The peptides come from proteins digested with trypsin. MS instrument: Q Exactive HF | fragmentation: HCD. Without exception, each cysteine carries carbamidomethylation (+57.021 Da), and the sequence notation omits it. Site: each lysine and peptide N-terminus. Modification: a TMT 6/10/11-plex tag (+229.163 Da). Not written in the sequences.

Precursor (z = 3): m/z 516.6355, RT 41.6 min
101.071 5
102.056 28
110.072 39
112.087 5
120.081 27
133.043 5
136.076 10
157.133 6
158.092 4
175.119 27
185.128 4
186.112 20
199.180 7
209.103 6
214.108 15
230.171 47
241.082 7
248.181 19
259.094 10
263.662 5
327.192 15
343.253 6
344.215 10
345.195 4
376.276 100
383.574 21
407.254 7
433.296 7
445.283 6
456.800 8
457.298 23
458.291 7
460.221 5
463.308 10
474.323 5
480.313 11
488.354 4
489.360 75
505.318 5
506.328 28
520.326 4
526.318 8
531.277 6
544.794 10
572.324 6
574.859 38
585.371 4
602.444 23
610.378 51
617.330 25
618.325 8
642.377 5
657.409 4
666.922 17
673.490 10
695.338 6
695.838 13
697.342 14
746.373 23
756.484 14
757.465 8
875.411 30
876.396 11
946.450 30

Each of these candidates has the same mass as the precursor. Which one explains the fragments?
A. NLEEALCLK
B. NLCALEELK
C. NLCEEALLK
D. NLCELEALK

C fits best. Matching b and y ions: 4 for A, 5 for B, 9 for C and 6 for D.

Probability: 99%
Fragment ions: 102.056 imm. E, 133.043 imm. C(cam), 230.171 cleaved tag, 344.215 b1, 376.276 y1, 457.298 b2, 489.360 y2, 602.444 y3, 617.330 b3, 746.373 b4, 875.411 b5, 946.450 b6